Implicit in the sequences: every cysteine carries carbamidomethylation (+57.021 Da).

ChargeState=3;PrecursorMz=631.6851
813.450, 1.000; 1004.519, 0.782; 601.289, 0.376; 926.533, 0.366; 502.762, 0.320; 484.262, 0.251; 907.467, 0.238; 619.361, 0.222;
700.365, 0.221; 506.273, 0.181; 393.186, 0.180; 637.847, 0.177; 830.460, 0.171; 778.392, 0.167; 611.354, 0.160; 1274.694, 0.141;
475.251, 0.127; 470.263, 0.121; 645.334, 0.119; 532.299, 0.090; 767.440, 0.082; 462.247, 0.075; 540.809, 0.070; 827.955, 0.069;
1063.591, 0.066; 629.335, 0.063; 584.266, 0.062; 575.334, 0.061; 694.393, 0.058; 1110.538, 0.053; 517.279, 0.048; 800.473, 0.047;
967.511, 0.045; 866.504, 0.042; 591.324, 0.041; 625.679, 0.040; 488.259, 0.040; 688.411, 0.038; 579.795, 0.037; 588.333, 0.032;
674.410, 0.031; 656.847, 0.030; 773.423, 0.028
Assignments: 393.186 (b3) | 462.247 (int(IPNH)) | 475.251 (b8-H2O(2+)) | 484.262 (b8(2+)) | 488.259 (b4-H2O) | 506.273 (b4) | 532.299 (y9(2+)) | 540.809 (b9(2+)) | 575.334 (int(PNHIL)) | 584.266 (y5-NH3) | 588.333 (b10-H2O(2+)) | 601.289 (y5) | 619.361 (b5) | 625.679 (precursor-H2O(3+)) | 629.335 (y11-NH3(2+)) | 637.847 (y11(2+)) | 694.393 (y12(2+)) | 700.365 (y6) | 800.473 (y14(2+)) | 813.450 (y7) | 830.460 (b7) | 926.533 (y8) | 967.511 (b8) | 1063.591 (y9) | 1274.694 (y11)
Candidate: [Formyl]-QHVIIPNHILVPEAER
Probability: 85%
Not ruled out: something unlisted (15%)
Mods: formylation on the N-terminus
Formula: C85H137N25O24
Mass error: +3.5 ppm

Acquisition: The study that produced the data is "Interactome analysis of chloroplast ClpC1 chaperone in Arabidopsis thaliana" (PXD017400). The sample under study is from Arabidopsis thaliana. Sample details: material: rosette leaf, StrepTactin affinity eluate. The peptides result from digestion with trypsin. Spectra from Q Exactive.